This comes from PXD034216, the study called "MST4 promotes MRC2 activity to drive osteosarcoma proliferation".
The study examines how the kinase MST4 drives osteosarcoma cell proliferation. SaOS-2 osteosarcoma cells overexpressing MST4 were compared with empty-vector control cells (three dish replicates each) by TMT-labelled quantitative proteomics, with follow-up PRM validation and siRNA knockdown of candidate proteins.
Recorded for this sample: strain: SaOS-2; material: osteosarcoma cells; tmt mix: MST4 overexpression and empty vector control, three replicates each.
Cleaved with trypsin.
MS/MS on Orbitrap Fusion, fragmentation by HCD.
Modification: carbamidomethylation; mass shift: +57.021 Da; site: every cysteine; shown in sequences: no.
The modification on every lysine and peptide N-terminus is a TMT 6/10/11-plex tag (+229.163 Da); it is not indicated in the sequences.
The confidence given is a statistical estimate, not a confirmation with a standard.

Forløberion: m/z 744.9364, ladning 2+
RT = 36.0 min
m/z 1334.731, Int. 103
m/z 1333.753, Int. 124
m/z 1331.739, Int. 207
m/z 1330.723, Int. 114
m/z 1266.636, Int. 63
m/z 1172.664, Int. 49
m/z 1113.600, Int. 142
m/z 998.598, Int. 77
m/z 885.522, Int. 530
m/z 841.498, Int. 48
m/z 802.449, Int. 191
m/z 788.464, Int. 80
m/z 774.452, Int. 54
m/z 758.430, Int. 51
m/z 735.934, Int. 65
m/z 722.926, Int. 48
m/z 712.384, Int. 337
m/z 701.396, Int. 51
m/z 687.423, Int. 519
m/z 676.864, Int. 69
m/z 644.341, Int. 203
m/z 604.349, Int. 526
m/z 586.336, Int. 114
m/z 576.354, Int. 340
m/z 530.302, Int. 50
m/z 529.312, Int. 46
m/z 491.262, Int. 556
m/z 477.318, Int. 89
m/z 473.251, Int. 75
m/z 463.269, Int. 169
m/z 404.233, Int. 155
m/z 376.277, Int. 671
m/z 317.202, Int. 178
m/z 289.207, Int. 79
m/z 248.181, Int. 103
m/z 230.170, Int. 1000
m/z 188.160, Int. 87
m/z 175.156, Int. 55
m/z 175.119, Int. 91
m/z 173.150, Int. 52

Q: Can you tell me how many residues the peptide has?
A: The peptide is 10 residues long.

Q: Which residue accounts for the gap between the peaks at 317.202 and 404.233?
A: The spacing of 87.031 matches serine (S), whose residue mass is 87.032.

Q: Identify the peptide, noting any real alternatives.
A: SSSLPTPVDK
Reliability: very high

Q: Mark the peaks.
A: {"230.170": "whole tag", "289.207": "a1", "317.202": "b1", "376.277": "y1", "404.233": "b2", "463.269": "a3", "473.251": "b3-18", "491.262": "b3", "576.354": "a4", "586.336": "b4-18", "604.349": "b4", "687.423": "y4", "701.396": "b5", "735.934": "prec-18^2+", "774.452": "a6", "788.464": "y5", "802.449": "b6", "885.522": "y6", "998.598": "y7", "1113.600": "b9", "1172.664": "y9"}

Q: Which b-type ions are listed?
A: b1, b2, b3, b4, b5, b6 and b9.